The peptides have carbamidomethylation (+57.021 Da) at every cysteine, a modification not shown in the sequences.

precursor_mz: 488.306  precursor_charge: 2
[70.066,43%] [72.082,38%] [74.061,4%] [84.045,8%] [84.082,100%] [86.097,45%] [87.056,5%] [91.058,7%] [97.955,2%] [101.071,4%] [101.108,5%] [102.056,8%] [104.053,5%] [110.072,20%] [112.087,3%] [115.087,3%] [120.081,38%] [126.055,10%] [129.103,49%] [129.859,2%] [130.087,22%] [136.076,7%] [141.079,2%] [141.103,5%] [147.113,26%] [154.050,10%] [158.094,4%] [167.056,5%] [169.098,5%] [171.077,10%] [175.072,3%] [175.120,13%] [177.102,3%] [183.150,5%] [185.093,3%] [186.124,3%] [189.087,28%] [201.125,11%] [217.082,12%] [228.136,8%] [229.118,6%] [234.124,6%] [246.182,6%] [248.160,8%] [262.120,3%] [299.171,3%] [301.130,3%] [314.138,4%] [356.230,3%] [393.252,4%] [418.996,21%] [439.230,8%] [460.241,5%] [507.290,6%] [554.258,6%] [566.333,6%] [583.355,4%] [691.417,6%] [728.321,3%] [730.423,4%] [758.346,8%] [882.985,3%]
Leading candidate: KGVAINFVK (99%)
Mods: none
Calculated monoisotopic mass: 974.5913 Da
Bonds covered: 7 of 8
Protein: Eukaryotic initiation factor 4A-III (EIF4A3, P38919)
Protein positions: 374-382
Organism: Homo sapiens
Measured neutral mass: 974.597 Da
Order not fixed by the main ion series: K1-G2
Fragment assignments: imm. K-NH3 (84.08), y1-H2O (129.10), imm. L/I (86.10), imm. V (72.08), imm. F (120.08), y1 (147.11), y1-NH3 (130.09), GVA internal (228.14), y2 (246.18), b6-NH3 (566.33), y4 (507.29), y6 (691.42), a1 (101.11), b2-NH3 (169.10), imm. N (87.06), b6 (583.36), b7 (730.42), y3 (393.25), b4 (356.23), b2 (186.12), AIN internal (299.17)

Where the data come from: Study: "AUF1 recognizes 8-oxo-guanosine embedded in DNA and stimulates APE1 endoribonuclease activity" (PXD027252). The sample analysed here came from Homo sapiens. The protease used was trypsin. Instrument = Q Exactive; fragmentation = HCD.